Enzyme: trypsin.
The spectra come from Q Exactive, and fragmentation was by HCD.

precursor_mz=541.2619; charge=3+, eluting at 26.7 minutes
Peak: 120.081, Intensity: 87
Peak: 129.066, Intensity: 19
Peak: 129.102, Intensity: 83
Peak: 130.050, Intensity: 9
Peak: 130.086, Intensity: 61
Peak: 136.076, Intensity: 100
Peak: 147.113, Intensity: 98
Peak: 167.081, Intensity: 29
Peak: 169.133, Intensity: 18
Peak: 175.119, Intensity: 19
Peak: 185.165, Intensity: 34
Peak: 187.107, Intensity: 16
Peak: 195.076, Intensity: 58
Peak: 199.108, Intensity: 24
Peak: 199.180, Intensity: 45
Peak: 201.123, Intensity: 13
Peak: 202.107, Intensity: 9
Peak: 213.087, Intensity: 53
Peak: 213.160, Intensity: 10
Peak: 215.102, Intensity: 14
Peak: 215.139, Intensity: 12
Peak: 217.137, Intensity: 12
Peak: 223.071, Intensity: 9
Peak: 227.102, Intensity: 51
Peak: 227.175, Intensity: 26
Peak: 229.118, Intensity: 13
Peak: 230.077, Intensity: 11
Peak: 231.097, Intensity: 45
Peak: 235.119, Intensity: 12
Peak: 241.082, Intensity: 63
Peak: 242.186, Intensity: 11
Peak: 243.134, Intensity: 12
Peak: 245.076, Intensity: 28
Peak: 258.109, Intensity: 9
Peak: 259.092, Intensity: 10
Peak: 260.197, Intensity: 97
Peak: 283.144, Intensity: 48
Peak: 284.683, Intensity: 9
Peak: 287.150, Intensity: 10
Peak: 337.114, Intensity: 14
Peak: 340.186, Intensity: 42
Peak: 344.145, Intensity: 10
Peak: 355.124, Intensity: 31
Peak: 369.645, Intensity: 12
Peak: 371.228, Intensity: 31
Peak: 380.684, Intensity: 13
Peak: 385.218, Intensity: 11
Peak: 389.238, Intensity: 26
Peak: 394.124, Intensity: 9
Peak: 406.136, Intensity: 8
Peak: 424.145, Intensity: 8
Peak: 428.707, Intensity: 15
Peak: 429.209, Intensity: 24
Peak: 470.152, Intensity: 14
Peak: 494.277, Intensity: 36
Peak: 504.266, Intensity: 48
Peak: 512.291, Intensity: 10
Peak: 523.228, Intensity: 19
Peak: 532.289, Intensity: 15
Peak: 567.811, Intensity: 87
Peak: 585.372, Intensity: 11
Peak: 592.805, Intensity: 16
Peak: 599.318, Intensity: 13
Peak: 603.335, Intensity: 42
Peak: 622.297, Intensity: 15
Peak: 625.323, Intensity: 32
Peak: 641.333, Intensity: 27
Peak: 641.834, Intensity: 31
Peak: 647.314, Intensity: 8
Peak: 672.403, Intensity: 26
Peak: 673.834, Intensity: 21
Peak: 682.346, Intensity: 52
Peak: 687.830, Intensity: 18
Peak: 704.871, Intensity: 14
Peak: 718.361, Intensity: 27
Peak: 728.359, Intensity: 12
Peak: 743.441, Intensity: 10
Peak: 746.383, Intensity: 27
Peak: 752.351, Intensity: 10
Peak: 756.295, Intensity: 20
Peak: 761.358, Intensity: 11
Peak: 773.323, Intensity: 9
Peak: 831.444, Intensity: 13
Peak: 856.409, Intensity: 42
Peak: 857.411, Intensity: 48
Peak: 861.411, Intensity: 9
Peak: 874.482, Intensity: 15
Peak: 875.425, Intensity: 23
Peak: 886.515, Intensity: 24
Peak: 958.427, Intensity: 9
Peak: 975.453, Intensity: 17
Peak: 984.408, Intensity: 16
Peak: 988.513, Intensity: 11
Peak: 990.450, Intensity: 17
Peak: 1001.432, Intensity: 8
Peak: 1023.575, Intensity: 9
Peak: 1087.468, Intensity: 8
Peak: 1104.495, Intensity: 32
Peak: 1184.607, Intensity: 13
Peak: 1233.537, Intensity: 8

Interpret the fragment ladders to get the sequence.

Precursor at m/z 541.2619 and 3+, hence neutral mass 1620.764 Da.

Start at 19.018 (water plus a proton) and follow the y series from the C-terminus:
y1 147.113: +128.095 = K
y2 260.197: +113.084 = L/I
y3 389.238: +129.041 = E
y4 504.266: +115.028 = D
y5 603.335: +99.069 = V
y6 718.361: +115.026 = D
y7 831.444: +113.083 = L/I
Mass difference, last y ion to MH+: 790.33 = a stretch of undetermined residues

b ladder from the N-terminus, baseline proton = 1.007:
b2 259.092: +258.085 = possibly E + E
b ion 1233.537: +974.445 = a stretch of undetermined residues
Final b -> MH+ less water: 370.22 = a stretch of undetermined residues

Across the two ladders, b 259.092 to the complement of y 831.444: 532.24 = a stretch of undetermined residues

Reading, N- to C-terminus: <258.085><532.24>LDVDELK (unresolved stretches are given as masses). Read L as L or I.

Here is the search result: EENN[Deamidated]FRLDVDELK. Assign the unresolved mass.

258.085 Da is EE, whose residues add up to 258.085.
532.24 Da is NN[Deamidated]FR, whose residues add up to 532.239.
Whole peptide: calculated 1620.763 Da, measured 1620.764.

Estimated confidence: 0.99
Matched peaks: 120.081: Imm-F | 129.102: y1-H2O | 130.086: y1-NH3 | 147.113: y1 | 231.097: a2 | 241.082: b2-H2O | 242.186: y2-H2O | 259.092: b2 | 260.197: y2 | 344.145: internal-VDE | 355.124: b3-H2O | 371.228: y3-H2O | 385.218: internal-RLD | 389.238: y3 | 470.152: b4-H2O | 494.277: y8^2+ | 504.266: y4 | 532.289: internal-N[Deamidated]FRL | 567.811: y9^2+ | 603.335: y5 | 625.323: y10^2+ | 673.834: y11-NH3^2+ | 682.346: y11^2+ | 718.361: y6 | 773.323: b6-H2O | 831.444: y7 | 1001.432: b8-H2O | 1233.537: b10